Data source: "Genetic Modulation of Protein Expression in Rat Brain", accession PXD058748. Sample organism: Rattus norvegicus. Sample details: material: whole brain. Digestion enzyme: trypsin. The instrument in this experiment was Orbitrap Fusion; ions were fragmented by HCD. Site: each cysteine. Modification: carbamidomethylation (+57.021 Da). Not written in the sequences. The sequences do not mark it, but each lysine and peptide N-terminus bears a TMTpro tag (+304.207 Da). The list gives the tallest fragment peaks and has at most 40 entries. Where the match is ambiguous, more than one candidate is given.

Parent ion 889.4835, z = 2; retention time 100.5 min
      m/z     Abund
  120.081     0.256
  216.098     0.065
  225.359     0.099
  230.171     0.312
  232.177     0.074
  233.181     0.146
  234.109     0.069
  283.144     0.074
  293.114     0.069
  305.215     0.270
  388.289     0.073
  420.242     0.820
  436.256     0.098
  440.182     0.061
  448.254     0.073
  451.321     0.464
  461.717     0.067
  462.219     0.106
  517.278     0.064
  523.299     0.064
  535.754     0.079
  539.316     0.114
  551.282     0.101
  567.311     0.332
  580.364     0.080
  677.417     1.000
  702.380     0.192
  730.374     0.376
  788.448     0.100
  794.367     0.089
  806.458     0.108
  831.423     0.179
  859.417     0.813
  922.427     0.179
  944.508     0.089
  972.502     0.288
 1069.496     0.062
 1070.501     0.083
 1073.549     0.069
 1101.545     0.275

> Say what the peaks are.
451.321 = y1+ +K; 580.364 = y2+ +E; 677.417 = y3+ +P; 806.458 = y4+ +E; 420.242 = b1+ +D; 567.311 = b2+ +F; 730.374 = b3+ +Y; 859.417 = b4+ +E; 972.502 = b5+ +L; 1101.545 = b6+ +E; 788.448 = y4-H2O+; 539.316 = a2+; 702.380 = a3+; 831.423 = a4+; 944.508 = a5+; 1073.549 = a6+; 293.114 = int. YE; 440.182 = int. FYE; 120.081 = imm F; 305.215 = intact tag

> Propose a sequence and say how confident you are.
DFYELEPEK
Est. probability: 99%

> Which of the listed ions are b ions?
b1, b2, b3, b4, b5 and b6.

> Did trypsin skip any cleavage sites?
Count: 0.

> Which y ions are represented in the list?
y1, y2, y3 and y4.